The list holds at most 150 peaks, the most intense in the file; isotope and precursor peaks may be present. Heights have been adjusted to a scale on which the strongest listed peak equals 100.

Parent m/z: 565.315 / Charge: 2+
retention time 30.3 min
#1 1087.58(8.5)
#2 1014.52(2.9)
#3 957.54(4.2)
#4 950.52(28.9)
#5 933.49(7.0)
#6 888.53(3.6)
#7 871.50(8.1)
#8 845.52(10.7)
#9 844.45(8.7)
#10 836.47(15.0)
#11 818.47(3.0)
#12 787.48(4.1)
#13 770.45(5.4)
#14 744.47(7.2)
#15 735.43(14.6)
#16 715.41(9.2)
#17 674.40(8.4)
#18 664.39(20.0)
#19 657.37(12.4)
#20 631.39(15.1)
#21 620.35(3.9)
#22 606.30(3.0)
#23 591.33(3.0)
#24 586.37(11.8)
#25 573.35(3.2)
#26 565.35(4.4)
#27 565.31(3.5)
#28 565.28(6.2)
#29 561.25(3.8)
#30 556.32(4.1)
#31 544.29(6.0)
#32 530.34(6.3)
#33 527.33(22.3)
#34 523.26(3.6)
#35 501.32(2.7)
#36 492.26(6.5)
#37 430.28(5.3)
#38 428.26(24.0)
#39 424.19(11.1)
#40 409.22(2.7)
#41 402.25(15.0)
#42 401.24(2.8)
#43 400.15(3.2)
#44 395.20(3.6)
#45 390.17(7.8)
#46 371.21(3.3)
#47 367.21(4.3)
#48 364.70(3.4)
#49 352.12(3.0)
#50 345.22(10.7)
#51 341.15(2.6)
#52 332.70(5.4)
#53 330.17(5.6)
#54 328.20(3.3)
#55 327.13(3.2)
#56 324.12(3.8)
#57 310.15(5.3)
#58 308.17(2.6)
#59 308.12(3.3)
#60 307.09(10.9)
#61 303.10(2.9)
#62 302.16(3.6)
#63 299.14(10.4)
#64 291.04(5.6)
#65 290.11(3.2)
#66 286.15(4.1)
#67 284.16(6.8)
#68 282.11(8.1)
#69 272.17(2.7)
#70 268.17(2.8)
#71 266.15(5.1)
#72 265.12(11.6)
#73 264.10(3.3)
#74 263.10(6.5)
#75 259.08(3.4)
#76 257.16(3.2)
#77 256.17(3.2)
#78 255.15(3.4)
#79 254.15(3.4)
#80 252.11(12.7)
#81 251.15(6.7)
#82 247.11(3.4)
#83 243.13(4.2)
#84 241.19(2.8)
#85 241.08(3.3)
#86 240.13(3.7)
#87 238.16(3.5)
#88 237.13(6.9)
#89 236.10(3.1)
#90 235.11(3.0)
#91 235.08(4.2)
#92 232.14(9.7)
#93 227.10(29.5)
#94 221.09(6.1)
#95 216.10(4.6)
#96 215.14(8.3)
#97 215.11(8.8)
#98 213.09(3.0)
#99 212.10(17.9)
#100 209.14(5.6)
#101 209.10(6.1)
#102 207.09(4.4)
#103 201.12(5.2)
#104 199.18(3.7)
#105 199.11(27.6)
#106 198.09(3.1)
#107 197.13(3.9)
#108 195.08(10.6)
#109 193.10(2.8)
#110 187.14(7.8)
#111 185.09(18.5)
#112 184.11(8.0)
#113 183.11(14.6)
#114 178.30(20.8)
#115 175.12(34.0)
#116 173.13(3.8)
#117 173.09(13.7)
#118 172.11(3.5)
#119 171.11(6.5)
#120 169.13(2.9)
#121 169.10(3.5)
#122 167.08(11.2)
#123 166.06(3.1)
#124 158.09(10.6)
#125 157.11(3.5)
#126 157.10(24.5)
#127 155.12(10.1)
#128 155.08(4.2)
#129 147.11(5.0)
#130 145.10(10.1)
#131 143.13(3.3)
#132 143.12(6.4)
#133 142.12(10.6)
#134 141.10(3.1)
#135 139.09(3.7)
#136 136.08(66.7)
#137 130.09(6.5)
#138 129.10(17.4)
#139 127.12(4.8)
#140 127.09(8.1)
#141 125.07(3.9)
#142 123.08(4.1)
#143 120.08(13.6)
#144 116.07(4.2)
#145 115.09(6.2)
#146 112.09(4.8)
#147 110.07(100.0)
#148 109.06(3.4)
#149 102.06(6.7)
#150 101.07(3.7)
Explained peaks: y1 +R (175.12); y4 +GVV (430.28); y6 +GV (586.37); y7 +E (715.41); y8 +E (844.45); y9 +L (957.54); b2 +TA (173.09); y1-H2O (157.11); y1-NH3 (158.09); y2-NH3 (257.16); b2-H2O (155.08); b3-H2O (268.17); a2 (145.10); prec(2+) (565.31); E immonium (102.06); R-NH3 immonium (112.09)
Assignment: TALEEGVGVVR (0.90)
Explained intensity: 11%
Bonds covered: 6 of 10
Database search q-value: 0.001
Organism: Scylla paramamosain
Neutral mass: 1128.615 Da

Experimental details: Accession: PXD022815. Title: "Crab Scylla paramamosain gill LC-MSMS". Biological source: Scylla paramamosain. Proteins were digested with trypsin. Instrument = Orbitrap Fusion Lumos; fragmentation = HCD.